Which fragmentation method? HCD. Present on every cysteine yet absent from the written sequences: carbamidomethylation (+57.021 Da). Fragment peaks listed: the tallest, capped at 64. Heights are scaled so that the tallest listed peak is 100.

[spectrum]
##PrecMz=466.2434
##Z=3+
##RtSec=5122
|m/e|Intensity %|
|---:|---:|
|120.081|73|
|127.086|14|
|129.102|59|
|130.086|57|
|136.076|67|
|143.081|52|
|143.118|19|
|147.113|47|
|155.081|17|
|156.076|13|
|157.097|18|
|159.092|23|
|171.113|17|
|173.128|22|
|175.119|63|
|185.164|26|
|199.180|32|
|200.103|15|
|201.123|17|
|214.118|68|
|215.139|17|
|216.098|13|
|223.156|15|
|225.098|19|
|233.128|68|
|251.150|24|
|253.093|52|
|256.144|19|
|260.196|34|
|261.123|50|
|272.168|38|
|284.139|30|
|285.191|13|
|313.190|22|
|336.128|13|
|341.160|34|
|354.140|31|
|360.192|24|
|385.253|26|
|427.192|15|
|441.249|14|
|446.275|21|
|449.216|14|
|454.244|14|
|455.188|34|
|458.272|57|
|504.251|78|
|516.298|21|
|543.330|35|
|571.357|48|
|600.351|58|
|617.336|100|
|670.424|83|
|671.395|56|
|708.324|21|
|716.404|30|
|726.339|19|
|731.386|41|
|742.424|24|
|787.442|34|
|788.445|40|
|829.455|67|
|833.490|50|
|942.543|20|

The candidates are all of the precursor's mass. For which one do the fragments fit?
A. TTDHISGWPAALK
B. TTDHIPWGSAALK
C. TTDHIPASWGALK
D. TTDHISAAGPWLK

D (TTDHISAAGPWLK).

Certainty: almost certain, 99%
Ions assigned:
129.102,y1-H2O+
130.086,y1-NH3+
147.113,y1+
159.092,imm. W
200.103,internal AAG
260.196,y2+
272.168,y4++
336.128,internal TDH-H2O
341.160,internal GPW
354.140,internal TDH
427.192,a4+
446.275,y3+
454.244,internal GPWL
455.188,b4+
543.330,y4+
600.351,y5+
671.395,y6+
708.324,b7-H2O+
726.339,b7+
742.424,y7+
829.455,y8+
942.543,y9+